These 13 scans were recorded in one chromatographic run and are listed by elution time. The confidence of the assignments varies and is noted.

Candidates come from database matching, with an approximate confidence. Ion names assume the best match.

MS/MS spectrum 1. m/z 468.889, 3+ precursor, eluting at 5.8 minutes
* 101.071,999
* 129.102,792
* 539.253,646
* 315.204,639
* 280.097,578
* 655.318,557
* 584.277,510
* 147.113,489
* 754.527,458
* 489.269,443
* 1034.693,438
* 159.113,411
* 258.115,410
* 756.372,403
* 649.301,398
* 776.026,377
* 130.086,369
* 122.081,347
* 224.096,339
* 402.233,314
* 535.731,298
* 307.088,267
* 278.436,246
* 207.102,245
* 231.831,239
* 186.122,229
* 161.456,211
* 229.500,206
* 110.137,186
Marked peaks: y1 (147.11) | y3 (315.20) | y4 (402.23) | y5 (489.27) | y6 (649.30) | b5 (584.28) | b6 (655.32) | b7 (756.37) | y1-H2O (129.10) | y1-NH3 (130.09) | a1 (101.07)
Assignment: (cam)-ASRPDATC(cam)SSPAK
Reliability: 0.70

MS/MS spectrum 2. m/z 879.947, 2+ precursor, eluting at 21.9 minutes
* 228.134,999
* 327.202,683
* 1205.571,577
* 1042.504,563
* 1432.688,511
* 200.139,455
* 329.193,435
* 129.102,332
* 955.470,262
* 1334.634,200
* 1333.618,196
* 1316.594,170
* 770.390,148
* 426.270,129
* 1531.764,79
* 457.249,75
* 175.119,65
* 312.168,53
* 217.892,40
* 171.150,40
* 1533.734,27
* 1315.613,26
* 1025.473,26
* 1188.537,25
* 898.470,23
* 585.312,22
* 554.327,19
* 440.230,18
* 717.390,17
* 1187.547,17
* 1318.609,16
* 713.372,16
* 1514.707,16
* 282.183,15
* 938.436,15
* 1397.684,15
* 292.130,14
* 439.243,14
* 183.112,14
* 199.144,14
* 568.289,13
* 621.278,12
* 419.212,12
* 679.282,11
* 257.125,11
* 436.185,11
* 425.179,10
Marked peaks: y1 (175.12) | y3 (329.19) | y4 (457.25) | y5 (585.31) | y6 (713.37) | y7 (770.39) | y9 (955.47) | y10 (1042.50) | y11 (1205.57) | y12 (1333.62) | y13 (1432.69) | y14 (1531.76) | b2 (228.13) | b3 (327.20) | b4 (426.27) | b5 (554.33) | b6 (717.39) | y3-NH3 (312.17) | y4-H2O (439.24) | y4-NH3 (440.23) | y5-NH3 (568.29) | y9-NH3 (938.44) | y10-NH3 (1025.47) | y11-H2O (1187.55) | y11-NH3 (1188.54) | y12-H2O (1315.61) | y12-NH3 (1316.59) | a1 (129.10) | a2 (200.14) | int(VV-CO) (171.15) | int(VV) (199.14) | int(QQ) (257.13) | int(QY) (292.13) | int(QYSG) (436.19)
Assignment: (cam)-VAVVQYSGQGQQQPGR
Reliability: 0.70

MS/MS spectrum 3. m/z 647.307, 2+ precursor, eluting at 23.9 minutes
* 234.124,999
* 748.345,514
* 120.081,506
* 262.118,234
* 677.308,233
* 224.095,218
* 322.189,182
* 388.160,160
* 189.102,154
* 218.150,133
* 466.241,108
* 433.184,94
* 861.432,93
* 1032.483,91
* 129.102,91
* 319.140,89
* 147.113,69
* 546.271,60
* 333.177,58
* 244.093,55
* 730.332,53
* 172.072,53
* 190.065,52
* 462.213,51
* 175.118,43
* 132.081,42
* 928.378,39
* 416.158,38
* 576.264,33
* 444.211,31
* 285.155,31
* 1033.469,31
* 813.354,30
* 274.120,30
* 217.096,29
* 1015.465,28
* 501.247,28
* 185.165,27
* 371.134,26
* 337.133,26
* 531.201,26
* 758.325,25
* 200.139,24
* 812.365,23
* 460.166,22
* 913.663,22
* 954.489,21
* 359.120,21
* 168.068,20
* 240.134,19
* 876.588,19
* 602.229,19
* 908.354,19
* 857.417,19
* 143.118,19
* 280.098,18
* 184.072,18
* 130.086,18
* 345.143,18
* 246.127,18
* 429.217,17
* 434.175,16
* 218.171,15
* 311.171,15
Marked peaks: y1 (147.11) | y2 (218.15) | y3 (333.18) | y4 (462.21) | y5 (576.26) | y6 (677.31) | y7 (748.35) | y8 (861.43) | y10 (1032.48) | b2 (262.12) | b3 (319.14) | b4 (433.18) | b5 (546.27) | y1-H2O (129.10) | y1-NH3 (130.09) | y2-H2O (200.14) | y4-H2O (444.21) | y7-H2O (730.33) | y10-NH3 (1015.47) | b4-NH3 (416.16) | a2 (234.12) | int(GN) (172.07) | int(NE) (244.09) | int(GNI) (285.16) | int(NED) (359.12) | int(TNED) (460.17) | immonium F (120.08)
Assignment: (cam)-GFGNIATNEDAK
Reliability: 0.70

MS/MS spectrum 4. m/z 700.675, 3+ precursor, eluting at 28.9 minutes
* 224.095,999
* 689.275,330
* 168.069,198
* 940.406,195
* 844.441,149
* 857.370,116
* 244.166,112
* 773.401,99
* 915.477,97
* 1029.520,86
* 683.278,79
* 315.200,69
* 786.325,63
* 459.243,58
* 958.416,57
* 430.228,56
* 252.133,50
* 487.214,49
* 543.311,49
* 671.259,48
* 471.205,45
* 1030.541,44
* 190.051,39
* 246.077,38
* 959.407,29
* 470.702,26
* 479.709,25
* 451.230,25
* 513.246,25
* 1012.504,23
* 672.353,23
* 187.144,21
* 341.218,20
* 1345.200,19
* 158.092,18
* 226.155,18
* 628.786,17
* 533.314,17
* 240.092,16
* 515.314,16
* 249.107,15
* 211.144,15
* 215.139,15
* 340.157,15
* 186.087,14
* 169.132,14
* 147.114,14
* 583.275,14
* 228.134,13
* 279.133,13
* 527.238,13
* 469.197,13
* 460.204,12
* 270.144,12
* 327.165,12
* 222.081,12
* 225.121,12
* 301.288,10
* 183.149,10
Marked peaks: y1 (147.11) | y2 (244.17) | y3 (315.20) | y4 (430.23) | y5 (543.31) | y6 (672.35) | y7 (773.40) | y8 (844.44) | y9 (915.48) | y10 (1029.52) | b4 (487.21) | b6 (689.28) | b7 (786.33) | b8 (857.37) | b9 (958.42) | b9 2+ (479.71) | b12 2+ (628.79) | y2-H2O (226.16) | y10-NH3 (1012.50) | b3-H2O (340.16) | b4-H2O (469.20) | b6-H2O (671.26) | b9-H2O (940.41) | b9-H2O 2+ (470.70) | b9-NH3 2+ (471.21) | b10-H2O 2+ (527.24) | int(NA-CO) (158.09) | int(NA) (186.09) | int(TI-CO) (187.14) | int(TI) (215.14) | int(IN) (228.13) | int(PAT-H2O) (252.13) | int(PAT) (270.14) | int(DKES) (460.20)
Assignment: (cam)-GDKESDPATINAATEIDAPK
Reliability: 0.70

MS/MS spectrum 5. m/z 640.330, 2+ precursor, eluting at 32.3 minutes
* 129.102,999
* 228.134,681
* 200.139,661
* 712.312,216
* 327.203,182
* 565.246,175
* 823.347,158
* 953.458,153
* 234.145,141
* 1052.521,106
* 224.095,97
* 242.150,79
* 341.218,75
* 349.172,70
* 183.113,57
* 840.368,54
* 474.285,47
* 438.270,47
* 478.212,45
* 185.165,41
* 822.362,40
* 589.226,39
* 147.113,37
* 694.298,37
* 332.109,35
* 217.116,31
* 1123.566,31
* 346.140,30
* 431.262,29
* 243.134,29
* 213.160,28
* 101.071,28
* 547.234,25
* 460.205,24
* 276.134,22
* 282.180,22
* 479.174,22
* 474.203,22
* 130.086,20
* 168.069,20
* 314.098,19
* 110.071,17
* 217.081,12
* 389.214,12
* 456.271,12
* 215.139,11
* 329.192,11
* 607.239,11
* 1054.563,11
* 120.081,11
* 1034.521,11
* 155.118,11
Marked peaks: y1 (147.11) | y2 (234.15) | y3 (349.17) | y4 (478.21) | y5 (565.25) | y6 (712.31) | y7 (840.37) | y8 (953.46) | y9 (1052.52) | y10 (1123.57) | b2 (228.13) | b3 (327.20) | y1-NH3 (130.09) | y2-NH3 (217.12) | y4-H2O (460.21) | y5-H2O (547.23) | y6-H2O (694.30) | y7-H2O (822.36) | y7-NH3 (823.35) | y9-H2O (1034.52) | a1 (129.10) | a2 (200.14) | int(VI-CO) (185.17) | int(VI) (213.16) | int(SE) (217.08) | int(IQ) (242.15) | int(QF) (276.13) | int(SED-H2O) (314.10) | int(SED) (332.11) | int(VIQ) (341.22) | int(FSED) (479.17) | immonium Q (101.07) | immonium F (120.08)
Assignment: (cam)-VAVIQFSEDSK
Reliability: 0.85

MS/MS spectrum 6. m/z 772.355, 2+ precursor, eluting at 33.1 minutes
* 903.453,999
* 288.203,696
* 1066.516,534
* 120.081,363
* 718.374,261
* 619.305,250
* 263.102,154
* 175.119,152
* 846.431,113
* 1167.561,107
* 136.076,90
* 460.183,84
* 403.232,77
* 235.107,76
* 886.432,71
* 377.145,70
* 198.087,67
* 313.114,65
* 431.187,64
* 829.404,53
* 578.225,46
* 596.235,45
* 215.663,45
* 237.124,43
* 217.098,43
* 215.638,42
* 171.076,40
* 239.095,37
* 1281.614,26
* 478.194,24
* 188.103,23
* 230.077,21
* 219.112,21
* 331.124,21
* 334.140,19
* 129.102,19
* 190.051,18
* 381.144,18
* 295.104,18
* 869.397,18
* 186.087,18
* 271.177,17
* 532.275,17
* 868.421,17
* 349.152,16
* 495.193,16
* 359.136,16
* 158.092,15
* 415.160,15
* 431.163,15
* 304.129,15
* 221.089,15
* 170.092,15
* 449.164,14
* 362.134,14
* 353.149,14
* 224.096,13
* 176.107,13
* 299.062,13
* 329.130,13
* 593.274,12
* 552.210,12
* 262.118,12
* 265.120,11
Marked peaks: y1 (175.12) | y2 (288.20) | y3 (403.23) | y4 (532.28) | y5 (619.31) | y6 (718.37) | y7 (846.43) | y8 (903.45) | y9 (1066.52) | y10 (1167.56) | y11 (1281.61) | b2 (263.10) | b3 (377.15) | b4 (478.19) | y1-NH3 (158.09) | y2-NH3 (271.18) | y7-NH3 (829.40) | y8-NH3 (886.43) | b3-H2O (359.14) | b4-H2O (460.18) | a2 (235.11) | a3 (349.15) | int(GQ) (186.09) | int(DN) (230.08) | int(TY-CO) (237.12) | int(TY) (265.12) | int(DNT-H2O) (313.11) | int(DNT) (331.12) | immonium F (120.08) | immonium Y (136.08)
Assignment: FDNTYGQVSEDLR
Reliability: 0.99

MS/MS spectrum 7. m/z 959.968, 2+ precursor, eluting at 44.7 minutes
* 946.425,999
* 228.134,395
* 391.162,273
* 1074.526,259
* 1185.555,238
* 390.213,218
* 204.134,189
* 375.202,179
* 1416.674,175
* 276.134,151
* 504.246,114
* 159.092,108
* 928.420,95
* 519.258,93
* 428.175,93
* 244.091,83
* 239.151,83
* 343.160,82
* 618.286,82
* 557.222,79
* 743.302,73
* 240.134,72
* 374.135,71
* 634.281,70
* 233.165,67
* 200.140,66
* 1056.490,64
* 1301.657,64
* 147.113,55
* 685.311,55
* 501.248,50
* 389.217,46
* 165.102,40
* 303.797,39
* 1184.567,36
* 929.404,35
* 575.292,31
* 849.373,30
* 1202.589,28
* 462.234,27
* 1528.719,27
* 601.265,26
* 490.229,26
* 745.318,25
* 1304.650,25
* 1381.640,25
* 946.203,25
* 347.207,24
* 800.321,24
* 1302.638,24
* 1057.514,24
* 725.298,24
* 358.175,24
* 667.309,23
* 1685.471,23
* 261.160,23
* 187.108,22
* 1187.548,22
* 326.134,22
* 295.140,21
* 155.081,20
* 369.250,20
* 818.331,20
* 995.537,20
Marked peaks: y1 (147.11) | y2 (204.13) | y3 (390.21) | y4 (519.26) | y5 (634.28) | y7 (849.37) | y8 (946.43) | y9 (1074.53) | y10 (1202.59) | y11 (1301.66) | y12 (1416.67) | b2 (228.13) | b3 (375.20) | b5 (618.29) | y2-NH3 (187.11) | y4-H2O (501.25) | y6-NH3 (745.32) | y8-H2O (928.42) | y8-NH3 (929.40) | y10-H2O (1184.57) | y10-NH3 (1185.56) | b5-NH3 (601.27) | a2 (200.14) | a3 (347.21) | int(LF-CO) (233.17) | int(QD) (244.09) | int(LF) (261.16) | int(FQ) (276.13) | int(QDV) (343.16) | int(LFQ) (389.22) | int(FQD) (391.16) | int(PSQD) (428.18) | int(FQDV) (490.23) | int(LFQD) (504.25) | int(PSQDE) (557.22) | int(PSQDEW) (743.30) | immonium W (159.09)
Assignment: (carb)-ALFQDVQKPSQDEWGK
Reliability: 0.90

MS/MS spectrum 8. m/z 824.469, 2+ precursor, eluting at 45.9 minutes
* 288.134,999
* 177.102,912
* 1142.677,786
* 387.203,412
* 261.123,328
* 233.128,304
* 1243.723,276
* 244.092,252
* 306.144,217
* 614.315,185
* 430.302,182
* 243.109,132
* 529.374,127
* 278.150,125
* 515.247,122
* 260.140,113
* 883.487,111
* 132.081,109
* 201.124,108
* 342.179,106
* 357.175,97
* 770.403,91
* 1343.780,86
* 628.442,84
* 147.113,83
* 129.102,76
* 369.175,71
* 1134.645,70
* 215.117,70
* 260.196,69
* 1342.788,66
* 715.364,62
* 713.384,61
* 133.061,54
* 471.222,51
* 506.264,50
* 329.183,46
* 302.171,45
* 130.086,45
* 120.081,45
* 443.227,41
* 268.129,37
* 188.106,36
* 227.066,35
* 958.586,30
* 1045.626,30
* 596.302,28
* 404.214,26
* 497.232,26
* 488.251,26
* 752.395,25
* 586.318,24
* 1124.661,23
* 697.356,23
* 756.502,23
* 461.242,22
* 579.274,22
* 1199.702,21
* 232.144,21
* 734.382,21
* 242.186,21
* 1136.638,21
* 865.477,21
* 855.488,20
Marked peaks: y1 (147.11) | y2 (260.20) | y4 (430.30) | y5 (529.37) | y6 (628.44) | y7 (756.50) | y9 (958.59) | y10 (1045.63) | y11 (1142.68) | y12 (1243.72) | y13 (1342.79) | b2 (306.14) | b4 (506.26) | y1-H2O (129.10) | y1-NH3 (130.09) | y2-H2O (242.19) | y11-H2O (1124.66) | b2-H2O (288.13) | b3-H2O (387.20) | b4-H2O (488.25) | a1 (177.10) | a2 (278.15) | int(TV) (201.12) | int(TVT) (302.17) | int(TQV) (329.18) | int(PSTTQ) (515.25) | int(PSTTQV) (614.32) | immonium F (120.08) | y13 M+1 (1343.78)
Assignment: (cam)-FTVTPSTTQVVGILK
Reliability: 0.70

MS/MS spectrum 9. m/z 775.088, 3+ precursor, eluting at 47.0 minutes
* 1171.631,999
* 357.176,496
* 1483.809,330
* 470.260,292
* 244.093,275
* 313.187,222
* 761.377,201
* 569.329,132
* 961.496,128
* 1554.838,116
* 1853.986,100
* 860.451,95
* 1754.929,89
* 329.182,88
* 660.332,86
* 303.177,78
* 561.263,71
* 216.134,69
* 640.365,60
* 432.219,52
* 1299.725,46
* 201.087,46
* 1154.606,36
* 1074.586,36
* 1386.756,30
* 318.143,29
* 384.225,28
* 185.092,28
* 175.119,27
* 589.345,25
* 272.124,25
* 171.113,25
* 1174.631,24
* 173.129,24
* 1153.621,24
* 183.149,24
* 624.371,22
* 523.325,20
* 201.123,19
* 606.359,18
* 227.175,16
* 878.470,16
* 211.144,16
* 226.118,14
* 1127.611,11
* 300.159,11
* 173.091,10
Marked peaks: y1 (175.12) | y2 (303.18) | y3 (432.22) | y4 (561.26) | y5 (660.33) | y6 (761.38) | y7 (860.45) | y8 (961.50) | y9 (1074.59) | y10 (1171.63) | y11 (1299.73) | y12 (1386.76) | y13 (1483.81) | y14 (1554.84) | y16 (1754.93) | y17 (1853.99) | b2 (244.09) | b3 (357.18) | b4 (470.26) | b5 (569.33) | b6 (640.37) | y10-H2O (1153.62) | y10-NH3 (1154.61) | a3 (329.18) | int(VA) (171.11) | int(AE-CO) (173.09) | int(TV-CO) (173.13) | int(PI-CO) (183.15) | int(PS) (185.09) | int(AE) (201.09) | int(TV) (201.12) | int(PI) (211.14) | int(SK) (216.13) | int(LL) (227.18) | int(AEA) (272.12) | int(PSK) (313.19) | int(APSK) (384.23) | int(PSKPI) (523.33) | int(PSKPIT) (624.37)
Assignment: (carb)-AELLVAEAPSKPITVTVEEQR
Reliability: 0.90

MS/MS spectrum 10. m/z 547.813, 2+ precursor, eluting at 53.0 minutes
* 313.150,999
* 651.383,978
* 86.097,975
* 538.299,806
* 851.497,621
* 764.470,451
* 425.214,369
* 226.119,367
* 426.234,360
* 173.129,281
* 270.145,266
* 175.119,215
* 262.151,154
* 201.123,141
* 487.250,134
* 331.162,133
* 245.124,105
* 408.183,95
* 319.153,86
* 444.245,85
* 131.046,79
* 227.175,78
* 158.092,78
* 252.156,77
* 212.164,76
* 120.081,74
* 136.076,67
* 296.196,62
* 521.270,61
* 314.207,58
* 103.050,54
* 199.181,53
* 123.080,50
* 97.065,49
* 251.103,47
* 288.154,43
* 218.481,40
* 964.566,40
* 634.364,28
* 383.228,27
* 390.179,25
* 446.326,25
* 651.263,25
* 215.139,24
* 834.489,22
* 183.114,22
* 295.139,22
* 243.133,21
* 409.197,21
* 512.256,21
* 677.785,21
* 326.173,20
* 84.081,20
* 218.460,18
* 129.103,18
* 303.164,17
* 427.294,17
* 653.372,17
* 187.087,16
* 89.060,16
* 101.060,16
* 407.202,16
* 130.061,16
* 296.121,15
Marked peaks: y1 (175.12) | y2 (262.15) | y3 (425.21) | y4 (538.30) | y5 (651.38) | y6 (764.47) | y7 (851.50) | b1 (131.05) | b3 (331.16) | b4 (444.25) | y1-NH3 (158.09) | y2-NH3 (245.12) | y3-H2O (407.20) | y3-NH3 (408.18) | y4-NH3 (521.27) | y5-NH3 (634.36) | b2-H2O (226.12) | b3-H2O (313.15) | b4-H2O (426.23) | a1 (103.05) | a3 (303.16) | int(LS-CO) (173.13) | int(LS-H2O) (183.11) | int(LI-CO) (199.18) | int(LS) (201.12) | int(LI) (227.18) | int(YS) (251.10) | int(LSL-H2O) (296.20) | int(LSL) (314.21) | int(LSLI) (427.29) | immonium L/I (86.10) | immonium Y (136.08)
Assignment: (carb)-SLSLILYSR
Reliability: 0.90

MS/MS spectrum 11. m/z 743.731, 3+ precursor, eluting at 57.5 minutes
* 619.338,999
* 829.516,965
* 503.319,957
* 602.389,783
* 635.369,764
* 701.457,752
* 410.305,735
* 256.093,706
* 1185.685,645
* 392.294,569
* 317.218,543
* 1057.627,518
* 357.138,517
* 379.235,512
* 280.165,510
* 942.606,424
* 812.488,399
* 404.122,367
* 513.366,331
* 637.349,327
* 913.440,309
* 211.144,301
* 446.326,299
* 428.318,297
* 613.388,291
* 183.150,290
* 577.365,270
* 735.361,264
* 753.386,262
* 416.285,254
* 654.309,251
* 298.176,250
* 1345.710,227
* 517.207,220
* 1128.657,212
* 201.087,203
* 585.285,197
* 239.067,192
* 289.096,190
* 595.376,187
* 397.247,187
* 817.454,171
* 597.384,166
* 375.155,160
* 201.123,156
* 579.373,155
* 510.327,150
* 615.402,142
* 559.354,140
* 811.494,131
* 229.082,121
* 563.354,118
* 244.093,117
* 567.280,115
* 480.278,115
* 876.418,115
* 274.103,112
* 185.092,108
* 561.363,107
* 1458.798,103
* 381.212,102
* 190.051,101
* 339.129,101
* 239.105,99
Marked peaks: y3 (317.22) | y4 (416.29) | y5 (503.32) | y6 (602.39) | y7 (701.46) | y8 (829.52) | y9 (942.61) | y10 (1057.63) | y11 (1128.66) | y12 (1185.69) | y13 (1345.71) | y14 (1458.80) | b2 (274.10) | b3 (375.16) | b5 (585.29) | y8-H2O (811.49) | y8-NH3 (812.49) | b2-H2O (256.09) | b3-H2O (357.14) | b5-H2O (567.28) | b6-H2O (654.31) | b7-H2O (753.39) | int(PL-CO) (183.15) | int(LS) (201.12) | int(PL) (211.14) | int(GAD) (244.09) | int(PLS-H2O) (280.17) | int(C(cam)GA) (289.10) | int(PLS) (298.18) | int(PLSV) (397.25) | int(C(cam)GAD) (404.12) | int(PLSVL) (510.33)
Assignment: (cam)-DTTPLSVLC(cam)GADIQVVSVGIK
Reliability: 0.65
Next best: D(cam)TTPLSVLC(cam)GADIQVVSVGIK (0.05)
The doubt is over which residue is modified.

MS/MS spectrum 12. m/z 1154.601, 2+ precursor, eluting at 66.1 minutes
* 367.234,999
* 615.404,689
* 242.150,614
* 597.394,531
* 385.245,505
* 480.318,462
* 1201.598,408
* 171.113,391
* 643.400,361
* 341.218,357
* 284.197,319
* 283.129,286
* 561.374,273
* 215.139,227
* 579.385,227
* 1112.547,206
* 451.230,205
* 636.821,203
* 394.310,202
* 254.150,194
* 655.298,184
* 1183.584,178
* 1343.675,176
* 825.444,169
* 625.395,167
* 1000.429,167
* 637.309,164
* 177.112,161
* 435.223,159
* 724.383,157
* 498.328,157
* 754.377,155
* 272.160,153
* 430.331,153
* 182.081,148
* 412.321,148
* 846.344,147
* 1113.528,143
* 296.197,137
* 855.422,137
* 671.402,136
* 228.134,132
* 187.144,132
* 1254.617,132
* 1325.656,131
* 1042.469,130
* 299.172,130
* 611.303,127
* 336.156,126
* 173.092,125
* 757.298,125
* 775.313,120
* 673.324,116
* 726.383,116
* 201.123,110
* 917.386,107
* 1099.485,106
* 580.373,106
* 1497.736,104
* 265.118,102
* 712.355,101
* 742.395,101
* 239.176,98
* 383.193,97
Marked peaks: y1 (182.08) | y2 (283.13) | b2 (171.11) | b3 (284.20) | b4 (385.25) | b5 (498.33) | b7 (742.40) | b12 (1201.60) | b14 (1343.68) | y2-H2O (265.12) | y3-H2O (336.16) | y4-H2O (435.22) | b4-H2O (367.23) | b5-H2O (480.32) | b7-H2O (724.38) | b11-H2O (1112.55) | b12-H2O (1183.58) | b13-H2O (1254.62) | b14-H2O (1325.66) | b16-H2O (1497.74) | int(ATV-H2O) (254.15) | int(ATV) (272.16) | int(QVA) (299.17) | int(VLQ) (341.22)
Assignment: AVLTIDETGTEAAAATVLQVATY
Reliability: 0.90

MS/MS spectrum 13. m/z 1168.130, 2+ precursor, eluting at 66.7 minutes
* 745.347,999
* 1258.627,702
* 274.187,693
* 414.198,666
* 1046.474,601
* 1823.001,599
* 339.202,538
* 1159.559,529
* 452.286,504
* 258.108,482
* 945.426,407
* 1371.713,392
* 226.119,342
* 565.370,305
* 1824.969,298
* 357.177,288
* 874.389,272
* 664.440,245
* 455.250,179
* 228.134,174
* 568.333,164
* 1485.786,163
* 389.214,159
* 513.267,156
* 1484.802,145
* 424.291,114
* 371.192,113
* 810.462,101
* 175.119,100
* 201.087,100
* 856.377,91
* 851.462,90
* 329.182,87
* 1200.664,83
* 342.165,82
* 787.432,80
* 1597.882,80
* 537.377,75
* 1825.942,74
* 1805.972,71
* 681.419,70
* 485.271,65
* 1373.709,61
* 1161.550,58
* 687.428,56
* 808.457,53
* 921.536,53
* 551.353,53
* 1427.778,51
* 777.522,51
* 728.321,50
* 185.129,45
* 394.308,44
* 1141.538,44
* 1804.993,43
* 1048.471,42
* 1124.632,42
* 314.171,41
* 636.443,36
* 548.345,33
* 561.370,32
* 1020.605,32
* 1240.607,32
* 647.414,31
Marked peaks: y1 (175.12) | y2 (274.19) | y3 (389.21) | y7 (745.35) | y8 (874.39) | y9 (945.43) | y10 (1046.47) | y11 (1159.56) | y12 (1258.63) | y13 (1371.71) | y14 (1484.80) | y15 (1597.88) | y17 (1823.00) | b2 (228.13) | b3 (357.18) | b4 (414.20) | b5 (513.27) | b8 (851.46) | y7-NH3 (728.32) | y8-H2O (856.38) | y11-H2O (1141.54) | y12-H2O (1240.61) | y17-H2O (1804.99) | y17-NH3 (1805.97) | a3 (329.18) | a5 (485.27) | int(AE) (201.09) | int(PQ) (226.12) | int(AEG) (258.11) | int(PQL) (339.20) | int(PQLL) (452.29) | int(PQLLI) (565.37) | int(PQLLIV) (664.44)
Assignment: (carb)-IAEGVPQLLIVLTAEPSGDDVR
Reliability: 0.90

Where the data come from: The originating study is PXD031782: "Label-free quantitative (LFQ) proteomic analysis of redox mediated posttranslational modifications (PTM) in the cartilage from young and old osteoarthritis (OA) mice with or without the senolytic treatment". The specimen is from Mus musculus. Experimental condition: strain: C57BL/6; material: knee joint cartilage; health: osteoarthritis (anterior cruciate ligament transection). Proteolysis was carried out with trypsin. What were the spectra measured on? Q Exactive HF.